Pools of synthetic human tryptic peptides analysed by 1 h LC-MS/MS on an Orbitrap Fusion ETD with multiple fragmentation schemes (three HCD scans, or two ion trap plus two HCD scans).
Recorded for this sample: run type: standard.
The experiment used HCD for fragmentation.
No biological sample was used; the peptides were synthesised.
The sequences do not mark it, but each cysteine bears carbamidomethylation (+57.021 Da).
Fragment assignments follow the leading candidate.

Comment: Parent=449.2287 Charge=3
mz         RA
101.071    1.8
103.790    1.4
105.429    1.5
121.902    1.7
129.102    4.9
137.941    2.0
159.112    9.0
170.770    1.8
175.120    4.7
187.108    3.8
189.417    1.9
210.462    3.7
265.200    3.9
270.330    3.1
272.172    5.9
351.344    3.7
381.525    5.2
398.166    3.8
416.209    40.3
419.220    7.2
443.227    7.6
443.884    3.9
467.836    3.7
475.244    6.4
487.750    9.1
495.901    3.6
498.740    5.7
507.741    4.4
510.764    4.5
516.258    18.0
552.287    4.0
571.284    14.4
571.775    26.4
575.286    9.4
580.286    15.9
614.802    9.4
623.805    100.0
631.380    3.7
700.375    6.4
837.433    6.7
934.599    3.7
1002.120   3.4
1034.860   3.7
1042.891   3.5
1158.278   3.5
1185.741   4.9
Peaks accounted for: 623.81 (y11++) | 416.21 (y11+++) | 571.78 (y10-NH3++) | 516.26 (y9++) | 580.29 (y10++) | 571.28 (y10-H2O++) | 614.80 (y11-H2O++) | 487.75 (y8++) | 159.11 (a2) | 443.23 (parent-H2O+++) | 419.22 (y7++) | 837.43 (y7) | 700.38 (y6) | 272.17 (y2) | 175.12 (y1) | 507.74 (y9-NH3++) | 187.11 (b2) | 101.07 (immonium Q)
ID: VSQGHHNNSLPR
Assignment confidence: very strong
PTMs: none
Theoretical neutral mass: 1344.6647 Da
Precursor mass error: -0.3 ppm
Share of listed intensity explained: 73%
Backbone bonds with an ion: 8 of 11
Precursor neutral mass: 1344.664 Da
Order taken from the database: N7-L10